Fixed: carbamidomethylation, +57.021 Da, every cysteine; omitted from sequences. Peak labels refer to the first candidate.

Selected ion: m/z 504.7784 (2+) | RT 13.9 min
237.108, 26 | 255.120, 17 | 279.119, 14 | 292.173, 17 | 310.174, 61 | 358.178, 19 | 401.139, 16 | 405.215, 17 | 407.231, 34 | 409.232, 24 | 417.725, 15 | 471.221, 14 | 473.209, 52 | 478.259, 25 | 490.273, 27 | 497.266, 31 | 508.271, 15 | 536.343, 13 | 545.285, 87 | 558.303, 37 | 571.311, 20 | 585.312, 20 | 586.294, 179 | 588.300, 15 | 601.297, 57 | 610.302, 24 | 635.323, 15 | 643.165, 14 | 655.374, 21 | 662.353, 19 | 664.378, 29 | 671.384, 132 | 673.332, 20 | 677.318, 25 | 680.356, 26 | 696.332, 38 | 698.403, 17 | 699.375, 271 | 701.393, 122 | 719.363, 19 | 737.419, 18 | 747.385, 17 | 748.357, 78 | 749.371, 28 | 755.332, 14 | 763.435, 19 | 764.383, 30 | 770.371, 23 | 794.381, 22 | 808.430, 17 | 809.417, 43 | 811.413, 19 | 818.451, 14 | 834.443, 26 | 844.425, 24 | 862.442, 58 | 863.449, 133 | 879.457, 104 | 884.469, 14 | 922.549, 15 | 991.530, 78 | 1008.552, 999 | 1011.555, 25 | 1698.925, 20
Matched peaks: 310.174 = y2 +YK, 536.343 = y4 +II, 358.178 = b3 +SNR, 473.209 = b4 +D, 237.108 = b4^2, 586.294 = b5 +I, 699.375 = b6 +I, 862.442 = b7 +Y, 844.425 = b7-H2O, 671.384 = a6, 834.443 = a7
Ranked matches:
1. SNRDIIYK, probability 0.90
Share of listed intensity explained: 25%
Bond coverage: 5 of 7
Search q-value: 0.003
Protein: Starch-binding associating with outer membrane (SAMN05444388_103165, A0A1M5KPU8)
Location: 183-190
Protein's organism: Flavobacterium johnsoniae
Neutral mass: 1007.542 Da

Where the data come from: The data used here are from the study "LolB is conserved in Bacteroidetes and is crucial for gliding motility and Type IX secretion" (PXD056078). Sampled organism(s): Flavobacterium johnsoniae. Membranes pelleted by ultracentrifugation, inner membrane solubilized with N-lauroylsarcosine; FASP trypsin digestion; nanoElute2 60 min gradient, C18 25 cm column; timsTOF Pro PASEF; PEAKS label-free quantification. The peptides result from digestion with trypsin. Tandem mass spectra were obtained on timsTOF Pro.